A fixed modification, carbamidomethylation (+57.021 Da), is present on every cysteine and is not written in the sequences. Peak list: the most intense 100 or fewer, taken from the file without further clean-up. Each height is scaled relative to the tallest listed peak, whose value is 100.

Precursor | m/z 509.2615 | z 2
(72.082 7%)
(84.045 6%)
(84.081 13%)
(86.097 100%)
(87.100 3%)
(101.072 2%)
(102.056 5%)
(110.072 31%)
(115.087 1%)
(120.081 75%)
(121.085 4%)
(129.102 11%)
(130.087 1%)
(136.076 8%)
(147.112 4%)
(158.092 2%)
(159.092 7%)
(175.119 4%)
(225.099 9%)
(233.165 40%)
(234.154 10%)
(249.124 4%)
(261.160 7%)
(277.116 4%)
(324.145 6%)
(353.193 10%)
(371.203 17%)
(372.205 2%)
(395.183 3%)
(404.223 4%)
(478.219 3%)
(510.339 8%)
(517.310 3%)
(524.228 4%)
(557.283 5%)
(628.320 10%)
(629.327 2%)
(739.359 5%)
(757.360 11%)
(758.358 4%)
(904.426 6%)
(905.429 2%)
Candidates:
1) LFEAWHSK, confident
Mods: none; Theoretical neutral mass: 1016.5080 Da; Precursor mass error: +0.5 ppm; Explained intensity: 89%; Backbone bonds with an ion: 6 of 7; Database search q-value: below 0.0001
Assignments: 84.05 (immonium E-H2O) | 84.08 (immonium K-NH3) | 86.10 (immonium L/I) | 87.10 (immonium L/I iso1) | 102.06 (immonium E) | 110.07 (immonium H) | 120.08 (immonium F) | 121.09 (immonium F iso1) | 129.10 (y(1)-H2O) | 130.09 (y(1)-NH3) | 147.11 (y(1)) | 159.09 (immonium W) | 225.10 (int(HS)) | 233.17 (a(2)) | 249.12 (int(FE-CO)) | 261.16 (b(2)) | 277.12 (int(FE)) | 324.15 (int(WH)) | 353.19 (y(3)-H2O) | 371.20 (y(3)) | 372.21 (y(3) iso1) | 395.18 (int(AWH)) | 524.23 (int(EAWH)) | 557.28 (y(4)) | 628.32 (y(5)) | 629.33 (y(5) iso1) | 739.36 (y(6)-H2O) | 757.36 (y(6)) | 758.36 (y(6) iso1) | 904.43 (y(7)) | 905.43 (y(7) iso1)

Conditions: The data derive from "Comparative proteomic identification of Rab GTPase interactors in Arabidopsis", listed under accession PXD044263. Sample species: Arabidopsis thaliana. Sample conditions: strain: Col-0; material: roots; treatment: naphthyl acetic acid; dose: 5 µM; time: 3 days after treatment (17 days growth); medium: 0.3x Murashige and Skoog, 1% sucrose, liquid; extract: anti-GFP co-immunoprecipitation of crosslinked microsomes. The peptides result from digestion with trypsin. Tandem mass spectra were obtained on Q Exactive.